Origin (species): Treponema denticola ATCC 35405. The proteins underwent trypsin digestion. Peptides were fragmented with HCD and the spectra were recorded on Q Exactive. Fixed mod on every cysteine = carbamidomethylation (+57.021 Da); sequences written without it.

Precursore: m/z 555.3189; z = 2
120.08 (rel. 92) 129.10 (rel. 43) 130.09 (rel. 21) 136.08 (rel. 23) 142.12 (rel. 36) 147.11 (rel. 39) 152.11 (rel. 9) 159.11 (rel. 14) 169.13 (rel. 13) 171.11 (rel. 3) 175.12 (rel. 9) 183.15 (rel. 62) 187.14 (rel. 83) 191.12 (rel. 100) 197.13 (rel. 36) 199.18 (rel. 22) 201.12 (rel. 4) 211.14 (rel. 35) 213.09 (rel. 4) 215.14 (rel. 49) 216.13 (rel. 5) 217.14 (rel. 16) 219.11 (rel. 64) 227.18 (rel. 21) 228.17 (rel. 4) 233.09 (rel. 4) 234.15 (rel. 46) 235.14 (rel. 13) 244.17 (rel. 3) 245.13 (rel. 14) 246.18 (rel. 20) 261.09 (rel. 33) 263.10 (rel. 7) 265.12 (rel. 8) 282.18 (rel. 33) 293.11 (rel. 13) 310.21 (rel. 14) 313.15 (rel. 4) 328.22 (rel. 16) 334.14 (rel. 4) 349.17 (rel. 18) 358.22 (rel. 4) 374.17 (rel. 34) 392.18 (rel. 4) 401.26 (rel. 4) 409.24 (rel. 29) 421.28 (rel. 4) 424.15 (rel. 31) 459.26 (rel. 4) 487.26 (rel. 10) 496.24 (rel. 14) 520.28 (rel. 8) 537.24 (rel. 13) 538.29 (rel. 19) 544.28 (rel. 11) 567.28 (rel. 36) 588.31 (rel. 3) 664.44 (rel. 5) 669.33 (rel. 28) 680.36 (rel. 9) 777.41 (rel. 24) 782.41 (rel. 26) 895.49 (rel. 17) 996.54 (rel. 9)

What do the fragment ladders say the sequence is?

The precursor's neutral mass is 1108.623 Da, given m/z 555.3189 and charge 2+.

Reading from the C-terminal end, the y series starts at water plus a proton (19.018):
y1 147.11: +128.09 = K
y2 246.18: +99.07 = V
y3 409.24: +163.06 = Y
y4 538.29: +129.05 = E
y5 669.33: +131.04 = M
y6 782.41: +113.08 = L/I
y7 895.49: +113.08 = L/I
y8 996.54: +101.05 = T
From the final y ion to the full peptide (MH+): 113.09 = L/I

b ladder, starting at 1.007 for a proton, read from the N-terminus:
b2 215.14: +214.13 = tentatively L/I + T, order unknown
b3 328.22: +113.08 = L/I

The sequence assigned to this spectrum is ITLLMEYVK, and its computed mass is 1108.620 Da. The masses do not tell L from I, so that choice is not read from the ladders.

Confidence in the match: 0.99
Fragment annotation:
129.10  y1-18
130.09  y1-17
136.08  Y immonium
147.11  y1
187.14  a2
197.13  b2-18
215.14  b2
228.17  y2-18
246.18  y2
310.21  b3-18
328.22  b3
358.22  internal-LLM
374.17  internal-LME
392.18  internal-EYV
409.24  y3
424.15  internal-MEY
459.26  internal-TLLM
487.26  internal-LLME
520.28  y4-18
537.24  internal-LMEY
538.29  y4
669.33  y5
782.41  y6
895.49  y7
996.54  y8